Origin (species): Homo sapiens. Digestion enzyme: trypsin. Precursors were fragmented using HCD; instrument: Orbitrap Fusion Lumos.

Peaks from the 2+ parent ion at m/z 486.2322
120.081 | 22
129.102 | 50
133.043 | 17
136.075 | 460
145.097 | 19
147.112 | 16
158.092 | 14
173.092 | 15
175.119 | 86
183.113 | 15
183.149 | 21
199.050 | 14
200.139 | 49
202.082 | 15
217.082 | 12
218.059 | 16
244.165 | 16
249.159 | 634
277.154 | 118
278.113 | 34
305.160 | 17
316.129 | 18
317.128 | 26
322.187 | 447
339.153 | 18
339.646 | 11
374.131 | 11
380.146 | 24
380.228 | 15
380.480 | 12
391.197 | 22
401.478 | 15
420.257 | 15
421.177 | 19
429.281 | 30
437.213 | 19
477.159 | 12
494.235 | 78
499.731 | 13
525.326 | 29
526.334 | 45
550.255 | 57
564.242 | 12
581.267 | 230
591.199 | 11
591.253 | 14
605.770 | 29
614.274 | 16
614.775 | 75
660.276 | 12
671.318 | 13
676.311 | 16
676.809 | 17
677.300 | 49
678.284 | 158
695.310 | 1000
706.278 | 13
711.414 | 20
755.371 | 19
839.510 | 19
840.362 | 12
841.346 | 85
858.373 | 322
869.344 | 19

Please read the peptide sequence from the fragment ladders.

For the precursor at m/z 486.2322 in charge state 2+, the neutral mass is 970.450 Da.

Starting from water plus a proton (19.018), the y series reads from the C-terminus:
y1 175.119: +156.101 = R
y2 322.187: +147.068 = F
y3 437.213: +115.026 = D
y4 494.235: +57.022 = G
y5 581.267: +87.032 = S
y6 695.310: +114.043 = N
y7 858.373: +163.063 = Y
From the final y ion to the whole peptide (MH+): 113.08 = L/I

b ions: N-terminus first, starting mass one proton (1.007):
b2 277.154: +276.147 = possibly L/I + Y (order not shown)
b3 391.197: +114.043 = N

LYNSGDFR matches; calculated mass 970.451 Da. These steps cannot tell L from I.

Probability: 99%
Fragment annotation: 175.12 y1 | 322.19 y2 | 437.21 y3 | 494.24 y4 | 581.27 y5 | 695.31 y6 | 858.37 y7 | 277.15 b2 | 391.20 b3 | 158.09 y1-NH3 | 305.16 y2-NH3 | 564.24 y5-NH3 | 677.30 y6-H2O | 678.28 y6-NH3 | 339.15 y6-H2O^2 | 339.65 y6-NH3^2 | 840.36 y7-H2O | 841.35 y7-NH3 | 421.18 y7-NH3^2 | 249.16 a2 | 202.08 int. NS | 278.11 int. YN | 374.13 int. NSGD | 120.08 imm(F) | 136.08 imm(Y)